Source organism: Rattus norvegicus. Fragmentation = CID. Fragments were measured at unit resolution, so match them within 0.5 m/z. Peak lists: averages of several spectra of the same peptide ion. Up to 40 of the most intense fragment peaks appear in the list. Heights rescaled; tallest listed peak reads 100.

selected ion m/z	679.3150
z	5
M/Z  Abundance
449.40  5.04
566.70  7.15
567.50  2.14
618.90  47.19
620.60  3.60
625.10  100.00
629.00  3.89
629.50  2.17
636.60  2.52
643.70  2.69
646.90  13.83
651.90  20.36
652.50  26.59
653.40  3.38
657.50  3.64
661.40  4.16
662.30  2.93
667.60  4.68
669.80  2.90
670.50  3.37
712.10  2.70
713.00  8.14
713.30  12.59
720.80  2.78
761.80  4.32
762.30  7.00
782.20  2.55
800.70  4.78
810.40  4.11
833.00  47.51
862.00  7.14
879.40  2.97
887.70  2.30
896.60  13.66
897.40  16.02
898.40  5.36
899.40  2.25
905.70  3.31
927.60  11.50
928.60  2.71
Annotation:
y16(2+) 927.60
y16(3+) 618.90
y17(3+) 651.90
y19(3+) 713.30
y22(3+) 833.00
b7 810.40
b8 897.40
b6-H2O 661.40
b8 13C 898.40
ID: IHVSLEMSPDFLAVPVGSHEDSHC[Carbamidomethyl]IC[Carbamidomethyl]GNER
Match confidence: 90%
Modified residues: carbamidomethylation on C24 and carbamidomethylation on C26
Formula: C143H222N42O48S3
Calculated monoisotopic mass: 3391.5384 Da
Share of listed intensity explained: 40%
Bonds covered: 5 of 29
From protein: Alpha-1-macroglobulin (A1m, Q63041)
Residues: 838-867
Organism: Rattus norvegicus
Stretches of unproven order: I1-M7, P9-F11, L12-A13, P15-R30